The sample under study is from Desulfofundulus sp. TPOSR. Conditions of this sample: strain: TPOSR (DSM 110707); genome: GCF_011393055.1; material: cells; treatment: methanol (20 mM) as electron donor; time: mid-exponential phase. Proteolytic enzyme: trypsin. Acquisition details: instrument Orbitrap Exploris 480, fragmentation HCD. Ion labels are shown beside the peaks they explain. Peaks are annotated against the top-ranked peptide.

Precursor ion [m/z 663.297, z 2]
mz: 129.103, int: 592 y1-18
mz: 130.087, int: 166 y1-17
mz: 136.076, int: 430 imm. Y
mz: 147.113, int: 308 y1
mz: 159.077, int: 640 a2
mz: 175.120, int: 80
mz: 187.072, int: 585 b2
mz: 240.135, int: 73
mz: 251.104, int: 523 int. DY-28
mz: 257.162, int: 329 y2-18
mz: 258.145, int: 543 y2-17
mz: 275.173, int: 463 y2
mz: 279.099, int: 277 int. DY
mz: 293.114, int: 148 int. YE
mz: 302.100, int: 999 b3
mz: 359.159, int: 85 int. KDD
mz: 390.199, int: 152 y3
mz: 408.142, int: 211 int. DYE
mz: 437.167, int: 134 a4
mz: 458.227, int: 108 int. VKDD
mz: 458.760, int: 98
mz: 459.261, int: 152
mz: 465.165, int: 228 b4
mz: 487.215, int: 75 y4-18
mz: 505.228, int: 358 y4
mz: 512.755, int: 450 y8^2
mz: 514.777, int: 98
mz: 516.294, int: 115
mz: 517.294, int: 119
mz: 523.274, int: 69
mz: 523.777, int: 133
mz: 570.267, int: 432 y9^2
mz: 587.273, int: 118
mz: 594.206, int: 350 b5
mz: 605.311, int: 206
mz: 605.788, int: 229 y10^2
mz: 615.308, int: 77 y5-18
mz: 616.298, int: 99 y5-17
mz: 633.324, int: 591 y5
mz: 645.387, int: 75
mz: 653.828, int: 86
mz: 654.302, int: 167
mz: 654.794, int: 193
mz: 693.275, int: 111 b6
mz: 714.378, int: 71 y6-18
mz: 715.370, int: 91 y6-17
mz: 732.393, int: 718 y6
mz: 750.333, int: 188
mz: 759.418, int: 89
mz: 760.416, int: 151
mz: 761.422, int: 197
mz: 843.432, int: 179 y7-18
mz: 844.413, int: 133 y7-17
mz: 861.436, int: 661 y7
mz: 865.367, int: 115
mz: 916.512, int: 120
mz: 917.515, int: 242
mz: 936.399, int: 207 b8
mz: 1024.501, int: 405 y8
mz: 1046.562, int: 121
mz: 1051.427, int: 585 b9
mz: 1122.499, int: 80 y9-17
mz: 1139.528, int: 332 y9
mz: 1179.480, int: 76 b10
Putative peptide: DADYEVKDDQK
Assignment confidence: 99%
Also possible: none in contention
PTMs: none
Molecular formula: C55H84N14O24
Calculated monoisotopic mass: 1324.5783 Da
Intensity explained: 81%
Source protein: Chaperone protein DnaK (dnaK, A0A1M6AB49)
Position in protein: 598-608
Observed mass: 1324.579 Da
Cleavage: one end was not made by the enzyme
Stretches of unproven order: none